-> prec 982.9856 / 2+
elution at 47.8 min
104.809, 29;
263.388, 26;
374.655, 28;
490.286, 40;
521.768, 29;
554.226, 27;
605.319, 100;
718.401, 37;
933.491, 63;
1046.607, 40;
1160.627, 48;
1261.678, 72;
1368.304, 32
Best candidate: SNQNM[+15.9949]LTNLSQLN[+0.9840]ETLK
Certainty: very likely
Alternatives: -
Precursor mass error: +2.3 ppm; Share of listed intensity explained: 63%; Protein: MICOS complex subunit MIC60 (MIC60, P36112); Protein positions: 178-194; Taxon: Saccharomyces cerevisiae
Identified fragments: 490.286 -> y4, 605.319 -> y5, 718.401 -> y6, 933.491 -> y8, 1160.627 -> y10, 1261.678 -> y11

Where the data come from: The material is from Saccharomyces cerevisiae. Protease: trypsin. Tandem mass spectra were obtained by HCD.